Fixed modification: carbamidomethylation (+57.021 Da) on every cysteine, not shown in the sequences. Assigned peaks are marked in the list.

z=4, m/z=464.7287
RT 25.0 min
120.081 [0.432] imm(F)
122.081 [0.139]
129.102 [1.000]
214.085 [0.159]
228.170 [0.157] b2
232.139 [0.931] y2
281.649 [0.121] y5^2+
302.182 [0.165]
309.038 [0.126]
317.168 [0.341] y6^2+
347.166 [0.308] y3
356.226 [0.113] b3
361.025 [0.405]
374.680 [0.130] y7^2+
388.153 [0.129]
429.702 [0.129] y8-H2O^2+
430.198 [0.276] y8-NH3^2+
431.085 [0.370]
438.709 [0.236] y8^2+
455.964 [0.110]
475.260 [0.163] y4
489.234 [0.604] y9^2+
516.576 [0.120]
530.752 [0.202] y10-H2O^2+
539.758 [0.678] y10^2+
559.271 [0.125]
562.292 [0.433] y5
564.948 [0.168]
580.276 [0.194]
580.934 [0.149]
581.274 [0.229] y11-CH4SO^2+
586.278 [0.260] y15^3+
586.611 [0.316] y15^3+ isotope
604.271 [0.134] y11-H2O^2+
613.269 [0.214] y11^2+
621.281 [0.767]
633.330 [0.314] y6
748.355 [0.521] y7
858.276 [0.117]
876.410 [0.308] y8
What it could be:
#1 VKQQFM[+15.9949]TTQDASKDGR (99%)
Modifications: oxidation on M6 | Formula: C76H126N24O28S | Precursor error: -2.0 ppm | Intensity explained: 64% | Bond coverage: 13 of 15 | Protein match: Secretagogin (SCGN, O76038) | Organism: Homo sapiens | Neutral mass: 1854.886 Da

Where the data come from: This one is from Homo sapiens. Proteins were digested with trypsin. MS2 fragmentation method: HCD.